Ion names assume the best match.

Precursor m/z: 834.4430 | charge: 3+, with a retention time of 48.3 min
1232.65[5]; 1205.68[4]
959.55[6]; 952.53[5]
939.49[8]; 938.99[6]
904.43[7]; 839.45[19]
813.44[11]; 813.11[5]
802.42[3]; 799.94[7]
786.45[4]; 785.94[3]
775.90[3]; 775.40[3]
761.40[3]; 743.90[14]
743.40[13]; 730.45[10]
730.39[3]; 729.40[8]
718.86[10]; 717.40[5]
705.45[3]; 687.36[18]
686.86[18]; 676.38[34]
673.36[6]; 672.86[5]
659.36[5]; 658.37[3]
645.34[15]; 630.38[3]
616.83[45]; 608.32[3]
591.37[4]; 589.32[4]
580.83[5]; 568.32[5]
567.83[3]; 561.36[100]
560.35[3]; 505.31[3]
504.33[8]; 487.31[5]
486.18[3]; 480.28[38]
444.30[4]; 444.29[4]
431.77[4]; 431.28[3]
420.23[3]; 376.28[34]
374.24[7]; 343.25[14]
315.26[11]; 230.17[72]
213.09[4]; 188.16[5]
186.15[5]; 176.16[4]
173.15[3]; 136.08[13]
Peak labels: 136.08 (immonium Y), 213.09 (internal PD), 230.17 (intact tag), 315.26 (a1+), 343.25 (b1+), 374.24 (b4++), 376.28 (y1+), 420.23 (y5++), 444.30 (b2+), 480.28 (b6++), 486.18 (internal PDSAD), 487.31 (y2-NH3+), 504.33 (y2+), 561.36 (y3+), 591.37 (b3+), 616.83 (b9++), 645.34 (b10++), 658.37 (y4-H2O+), 659.36 (y4-NH3+), 676.38 (y4+), 718.86 (b11++), 730.45 (b4-NH3+), 775.40 (b12++), 775.90 (b12++ iso1), 813.11 (precursor-CH4SO+++), 813.44 (precursor-CH4SO+++ iso1), 839.45 (y5+), 952.53 (y6+), 959.55 (b6+), 1205.68 (y9-CH4SO+), 1232.65 (b9+)
Interpretation: (tmt)-ITFRPDSADGM(ox)LLYN(deam)GQK(tmt) (prob. 99%)
Modifications: a TMT 6/10/11-plex tag on the N-terminus, oxidation on M11, deamidation on N15 and a TMT 6/10/11-plex tag on K18; Elemental formula: C105[13C]8H179N25[15N]2O34S; Mass error: +1.4 ppm; Matched intensity: 73%; Cleavages seen: 14 of 17; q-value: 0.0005; Taxon: Mus musculus; Precursor neutral mass: 2500.307 Da; Order not shown by the fragments: P5-D6, S7-D9

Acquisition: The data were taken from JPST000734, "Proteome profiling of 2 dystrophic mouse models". The specimen is from Mus musculus. Experimental condition: strain: C57BL/6 background; material: tibialis anterior muscle; health: mixed: healthy and Duchenne muscular dystrophy models; time: 16 weeks of age; multiplexed genotypes: wild type, mdx, mdx52 (3 mice each); fraction: IEF fraction 30. Proteins were digested with trypsin. The fragmentation method was HCD, and the measurements were made on Q Exactive.